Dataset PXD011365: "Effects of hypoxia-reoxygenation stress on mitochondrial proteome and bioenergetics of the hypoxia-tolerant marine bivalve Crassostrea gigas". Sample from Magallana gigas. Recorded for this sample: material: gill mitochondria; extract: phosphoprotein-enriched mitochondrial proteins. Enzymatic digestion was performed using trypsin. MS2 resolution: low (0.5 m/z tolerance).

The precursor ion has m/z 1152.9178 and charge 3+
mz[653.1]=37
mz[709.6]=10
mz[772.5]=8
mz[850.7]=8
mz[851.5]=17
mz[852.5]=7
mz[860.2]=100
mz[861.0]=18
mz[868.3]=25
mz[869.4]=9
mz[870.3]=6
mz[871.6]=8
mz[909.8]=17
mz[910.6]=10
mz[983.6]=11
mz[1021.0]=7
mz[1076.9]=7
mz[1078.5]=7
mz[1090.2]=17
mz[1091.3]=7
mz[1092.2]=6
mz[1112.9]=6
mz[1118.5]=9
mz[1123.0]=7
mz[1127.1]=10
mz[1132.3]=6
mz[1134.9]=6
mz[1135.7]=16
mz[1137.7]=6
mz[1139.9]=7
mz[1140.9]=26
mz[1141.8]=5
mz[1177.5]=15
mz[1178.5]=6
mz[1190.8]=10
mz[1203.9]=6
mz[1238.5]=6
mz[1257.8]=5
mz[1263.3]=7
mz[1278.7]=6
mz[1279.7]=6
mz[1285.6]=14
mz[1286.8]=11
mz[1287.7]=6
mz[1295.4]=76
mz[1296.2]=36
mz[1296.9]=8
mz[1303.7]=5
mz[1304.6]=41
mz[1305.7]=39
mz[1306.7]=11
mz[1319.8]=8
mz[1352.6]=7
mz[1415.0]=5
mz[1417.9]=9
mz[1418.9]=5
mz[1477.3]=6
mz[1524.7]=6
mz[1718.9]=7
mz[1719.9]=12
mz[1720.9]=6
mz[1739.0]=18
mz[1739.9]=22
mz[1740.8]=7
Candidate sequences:
#1 FC[Carbamidomethyl]DAFNIPIVTFVDVPGFLPGTNQEYGGIIR, probability 0.90
PTMs: carbamidomethylation on C2 | Elemental formula: C161H238N38O45S | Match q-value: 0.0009 | Neutral mass: 3455.732 Da
Peak labels: y12++ = 653.1, y13++ = 709.6, y16++ = 860.2, b7 = 868.3, b7 iso1 = 869.4, y17++ or b16-H2O++ = 909.8, b9 = 1078.5, y20++ = 1090.2, y21++ = 1140.9, b10 = 1177.5, b10 iso1 = 1178.5, b11 = 1278.7, b11 iso1 = 1279.7, y24++ = 1295.4, y12 = 1304.6, y12 iso1 = 1305.7, y13 = 1417.9, y13 iso1 = 1418.9, b13 = 1524.7, y16 = 1718.9, b15 = 1739.0, b15 iso1 = 1739.9